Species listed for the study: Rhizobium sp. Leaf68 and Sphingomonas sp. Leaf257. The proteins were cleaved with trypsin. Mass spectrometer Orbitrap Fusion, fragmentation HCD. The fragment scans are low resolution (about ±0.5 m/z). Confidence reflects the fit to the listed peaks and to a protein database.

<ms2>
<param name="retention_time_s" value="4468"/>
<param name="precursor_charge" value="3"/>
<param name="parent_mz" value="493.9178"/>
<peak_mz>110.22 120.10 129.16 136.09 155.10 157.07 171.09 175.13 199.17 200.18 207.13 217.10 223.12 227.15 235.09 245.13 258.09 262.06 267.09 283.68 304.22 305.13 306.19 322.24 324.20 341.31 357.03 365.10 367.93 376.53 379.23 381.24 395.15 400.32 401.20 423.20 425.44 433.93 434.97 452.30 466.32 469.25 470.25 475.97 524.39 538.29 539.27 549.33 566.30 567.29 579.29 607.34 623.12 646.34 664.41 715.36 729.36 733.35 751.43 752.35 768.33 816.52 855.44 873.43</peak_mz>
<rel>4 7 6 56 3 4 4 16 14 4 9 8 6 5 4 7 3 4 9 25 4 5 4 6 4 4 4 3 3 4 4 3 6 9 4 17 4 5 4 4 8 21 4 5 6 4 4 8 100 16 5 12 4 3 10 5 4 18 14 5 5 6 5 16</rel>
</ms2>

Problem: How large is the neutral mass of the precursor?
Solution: Applying (m/z − 1.00728) × 3 yields 1478.732 Da.

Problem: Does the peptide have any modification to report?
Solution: No, none to report.

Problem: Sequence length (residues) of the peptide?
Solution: Peptide length = 13 residues.

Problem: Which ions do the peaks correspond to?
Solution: y1 at 175.13, y2 at 322.24, y3 at 469.25, y4 at 566.30, y4^2 at 283.68, y5 at 729.36, y6 at 816.52, y7 at 873.43, b2 at 267.09, b4 at 423.20, b7 at 664.41, b8 at 751.43, y1-H2O at 157.07, y2-NH3 at 305.13, y4-NH3 at 549.33, y7-H2O at 855.44, b7-H2O at 646.34, b8-H2O at 733.35, a5 at 466.32, b6 or y11^2 at 607.34, imm. F at 120.10, imm. Y at 136.09, y3 13C at 470.25, y4 13C at 567.29, b8 13C at 752.35

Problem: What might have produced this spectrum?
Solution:
  HEGVAIGSYPFFR | confident

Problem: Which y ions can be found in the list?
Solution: y1, y2, y3, y4, y5, y6 and y7.

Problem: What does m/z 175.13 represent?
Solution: The ion observed at m/z 175.13 is y1. It represents the last residue (R), charge 1+.